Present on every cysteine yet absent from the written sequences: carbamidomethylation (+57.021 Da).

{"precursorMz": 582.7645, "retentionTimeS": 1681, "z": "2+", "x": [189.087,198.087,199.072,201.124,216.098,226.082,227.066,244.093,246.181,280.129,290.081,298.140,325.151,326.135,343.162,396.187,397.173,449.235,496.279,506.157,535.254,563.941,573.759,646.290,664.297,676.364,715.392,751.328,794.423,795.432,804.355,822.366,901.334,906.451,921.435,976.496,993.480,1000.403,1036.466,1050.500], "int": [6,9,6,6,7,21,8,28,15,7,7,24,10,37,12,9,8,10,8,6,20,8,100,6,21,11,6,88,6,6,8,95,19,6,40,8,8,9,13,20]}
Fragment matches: a2 = 216.098 | b2-18 = 226.082 | b2-17 = 227.066 | b2 = 244.093 | y2 = 246.181 | int EC = 290.081 | b3-18 = 325.151 | b3-17 = 326.135 | b3 = 343.162 | b4-18 = 396.187 | b4-17 = 397.173 | int SECE = 506.157 | y4 = 535.254 | p-18^2 = 573.759 | y5-18 = 646.290 | y5 = 664.297 | y6 = 751.328 | y7-18 = 804.355 | y7 = 822.366 | b8-18 = 901.334 | y8 = 921.435 | b9-18 = 1000.403 | y9 = 1036.466
Best hit: QDVASECEVK
Confidence: 99%
Alternative assignments: n/a
Modifications: only the fixed ones
Calculated monoisotopic mass: 1163.5129 Da
Protein: Thioredoxin (TXN, P10599)
Location: 63-72

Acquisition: Organism: Homo sapiens. Sample details: run type: fraction series; material: cell lysate tryptic digest; method: 2D SCX-RP UHPLC-MS/MS, short gradients; fraction: SCX 5 mM salt step. Fragmentation was carried out by HCD.